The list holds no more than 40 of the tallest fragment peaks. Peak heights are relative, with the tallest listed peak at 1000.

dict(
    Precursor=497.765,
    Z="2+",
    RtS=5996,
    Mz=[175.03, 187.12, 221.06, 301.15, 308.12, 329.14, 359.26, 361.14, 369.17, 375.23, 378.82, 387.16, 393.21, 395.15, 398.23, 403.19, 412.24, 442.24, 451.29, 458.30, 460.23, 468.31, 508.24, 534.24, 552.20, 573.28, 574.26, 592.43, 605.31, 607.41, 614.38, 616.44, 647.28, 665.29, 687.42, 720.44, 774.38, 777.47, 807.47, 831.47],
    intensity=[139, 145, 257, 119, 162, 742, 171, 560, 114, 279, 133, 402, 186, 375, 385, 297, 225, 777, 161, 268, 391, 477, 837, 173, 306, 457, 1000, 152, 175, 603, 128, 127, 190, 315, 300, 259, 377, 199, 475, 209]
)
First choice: YGSINVWR
Chance of being right: 0.99
Competing matches: n/a
PTMs: none
Molecular formula: C46H67N13O12
Calculated mass: 993.5032 Da
Explained intensity: 37%
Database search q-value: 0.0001
From protein: Serine/threonine-protein phosphatase (CGC20_34915, A0A3Q8IH18)
Organism: Leishmania donovani
Neutral mass: 993.515 Da
Order not shown by the fragments: none
Ion assignments: 175.03: y1; 361.14: y2; 460.23: y3; 574.26: y4; 687.42: y5; 774.38: y6; 831.47: y7; 221.06: b2; 308.12: b3; 442.24: y3-H2O; 378.82: y6-H2O²⁺; 403.19: b4-H2O; 393.21: a4

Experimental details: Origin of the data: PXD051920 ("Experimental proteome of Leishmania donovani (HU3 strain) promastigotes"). The sample comes from Leishmania donovani. Sample details: strain: HU3; material: promastigote cells; time: mid-logarithmic growth phase; medium: RPMI with 10% fetal bovine serum and hemin. The sample was digested using trypsin. Spectra were acquired on LTQ Orbitrap Velos. Expect fragment mass errors of up to 0.5 m/z.